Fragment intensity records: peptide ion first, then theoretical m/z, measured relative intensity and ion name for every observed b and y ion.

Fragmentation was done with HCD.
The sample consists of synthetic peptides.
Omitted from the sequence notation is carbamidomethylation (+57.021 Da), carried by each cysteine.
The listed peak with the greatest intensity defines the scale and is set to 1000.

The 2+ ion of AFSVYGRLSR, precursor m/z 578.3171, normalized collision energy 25
175.119 [1000] "y1"; 981.515 [763] "b9"; 219.113 [635] "b2";
306.145 [542] "b3"; 405.213 [240] "b4"; 375.235 [223] "y3";
751.421 [219] "y6"; 588.358 [194] "y5"; 937.521 [182] "y8";
542.799 [170] "y9²⁺"; 425.748 [159] "y7²⁺"; 781.399 [116] "b7";
376.214 [104] "y6²⁺"; 894.483 [79] "b8"; 262.151 [78] "y2";
568.277 [63] "b5"

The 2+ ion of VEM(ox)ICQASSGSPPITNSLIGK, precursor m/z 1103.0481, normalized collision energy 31
1039.615 [1000] "y10"; 376.154 [428] "b3"; 1357.732 [283] "y14";
732.425 [233] "y7"; 1183.668 [224] "y12"; 1270.700 [210] "y13";
204.134 [205] "y2"; 1428.769 [193] "y15"; 848.364 [130] "b7";
317.218 [115] "y3"; 1126.647 [109] "y11"; 631.377 [97] "y6";
942.562 [92] "y9"; 489.238 [85] "b4"; 1716.859 [75] "y17";
517.334 [73] "y5"; 1556.828 [58] "y16"; 649.268 [58] "b5";
777.327 [55] "b6"; 430.302 [54] "y4"; 229.118 [52] "b2";
147.113 [18] "y1"; 1166.482 [14] "b11"

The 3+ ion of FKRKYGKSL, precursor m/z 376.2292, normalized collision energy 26
454.777 [1000] "b7²⁺"; 490.306 [568] "y8²⁺"; 426.259 [283] "y7²⁺";
498.293 [283] "b8²⁺"; 132.102 [182] "y1"; 219.134 [141] "y2";
404.250 [79] "y4"; 280.687 [79] "b4²⁺"; 780.452 [77] "b6";
362.219 [56] "b5²⁺"; 560.367 [48] "b4"; 567.314 [47] "y5";
276.171 [41] "b2"

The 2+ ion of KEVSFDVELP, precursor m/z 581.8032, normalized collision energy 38
116.071 [1000] "y1"; 706.341 [253] "b6"; 934.452 [153] "b8";
229.155 [136] "y2"; 805.409 [128] "b7"; 357.213 [88] "b3";
591.314 [65] "b5"; 444.245 [39] "b4"; 258.145 [34] "b2";
1047.536 [18] "b9"

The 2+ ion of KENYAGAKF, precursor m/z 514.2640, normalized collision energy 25
734.347 [1000] "b7"; 899.426 [382] "y8"; 294.181 [242] "y2";
166.086 [234] "y1"; 770.383 [225] "y7"; 862.442 [216] "b8";
431.725 [133] "b8²⁺"; 606.288 [120] "b5"; 493.277 [119] "y5";
422.240 [109] "y4"; 663.310 [106] "b6"; 535.251 [63] "b4";
656.340 [49] "y6"; 365.218 [35] "y3"; 372.188 [35] "b3";
258.145 [34] "b2"; 332.158 [9] "b6²⁺"

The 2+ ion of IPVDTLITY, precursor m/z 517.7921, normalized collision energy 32
182.081 [1000] "y1"; 283.129 [639] "y2"; 526.287 [621] "b5";
639.371 [604] "b6"; 425.239 [130] "b4"; 752.455 [109] "b7";
310.213 [41] "b3"

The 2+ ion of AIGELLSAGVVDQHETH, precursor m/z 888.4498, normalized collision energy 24
1179.539 [1000] "y11"; 1021.470 [889] "y9"; 484.277 [473] "b5";
1092.507 [462] "y10"; 865.380 [459] "y7"; 796.389 [441] "y15²⁺";
1292.623 [395] "y12"; 597.361 [348] "b6"; 766.311 [325] "y6";
371.193 [306] "b4"; 651.284 [185] "y5"; 703.357 [173] "y13²⁺";
755.430 [165] "b8"; 964.448 [158] "y8"; 684.393 [134] "b7";
911.520 [133] "b10"; 156.077 [132] "y1"; 523.226 [128] "y4";
1405.707 [111] "y13"; 257.124 [89] "y2"; 646.815 [80] "y12²⁺";
812.451 [79] "b9"; 1010.588 [79] "b11"; 1620.823 [74] "b16";
185.128 [73] "b2"; 386.167 [59] "y3"; 767.878 [57] "y14²⁺";
1125.615 [53] "b12"; 590.273 [52] "y11²⁺"; 242.150 [41] "b3";
1519.775 [41] "b15"; 1591.771 [37] "y15"; 852.931 [33] "y16²⁺";
1390.733 [28] "b14"; 1253.674 [18] "b13"; 810.915 [16] "b16²⁺";
546.757 [11] "y10²⁺"; 1534.750 [5] "y14"; 760.391 [4] "b15²⁺"

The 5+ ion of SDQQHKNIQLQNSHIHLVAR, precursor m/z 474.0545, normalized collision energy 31
595.367 [1000] "y5"; 345.224 [589] "y3"; 523.796 [512] "y9²⁺";
458.309 [427] "y4"; 246.156 [406] "y2"; 708.452 [397] "y6";
423.259 [267] "y7²⁺"; 175.119 [266] "y1"; 644.368 [264] "y11²⁺";
540.265 [229] "b9²⁺"; 298.187 [228] "y5²⁺"; 466.775 [218] "y8²⁺";
203.066 [181] "b2"; 587.826 [145] "y10²⁺"; 419.694 [129] "b7²⁺";
596.807 [119] "b10²⁺"; 476.236 [115] "b8²⁺"; 845.510 [94] "y7";
354.729 [76] "y6²⁺"; 932.542 [41] "y8"; 1046.585 [38] "y9";
951.464 [36] "b8"; 838.380 [35] "b7"; 724.337 [34] "b6";
229.658 [32] "y4²⁺"; 282.508 [30] "y7³⁺"; 331.125 [24] "b3"

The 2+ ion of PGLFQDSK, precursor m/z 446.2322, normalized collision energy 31
794.404 [1000] "y7"; 234.145 [597] "y2"; 155.081 [532] "b2";
624.299 [347] "y5"; 268.166 [259] "b3"; 147.113 [240] "y1";
737.383 [238] "y6"; 658.320 [212] "b6"; 349.172 [184] "y3";
415.234 [138] "b4"; 477.230 [105] "y4"; 543.293 [57] "b5"

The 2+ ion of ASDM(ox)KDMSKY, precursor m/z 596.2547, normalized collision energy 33
310.176 [1000] "y2"; 882.333 [879] "b8"; 159.076 [825] "b2";
560.736 [776] "y9²⁺"; 182.081 [756] "y1"; 459.707 [685] "y7²⁺";
505.718 [550] "b9²⁺"; 517.220 [530] "y8²⁺"; 771.371 [479] "y6";
664.261 [419] "b6"; 643.276 [389] "y5"; 397.208 [364] "y3"

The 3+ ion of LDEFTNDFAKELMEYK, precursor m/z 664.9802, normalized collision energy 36
310.176 [1000] "y2"; 229.118 [870] "b2"; 147.113 [486] "y1";
812.386 [360] "y6"; 570.259 [314] "y4"; 940.481 [313] "y7";
1011.518 [311] "y8"; 683.343 [269] "y5"; 744.856 [197] "y12²⁺";
439.219 [191] "y3"; 1158.586 [182] "y9"; 358.161 [166] "b3";
818.390 [156] "y13²⁺"; 1273.613 [126] "y10"; 694.332 [113] "y11²⁺";
579.797 [76] "y9²⁺"; 1387.656 [74] "y11"; 637.310 [38] "y10²⁺";
882.911 [31] "y14²⁺"; 1488.704 [28] "y12"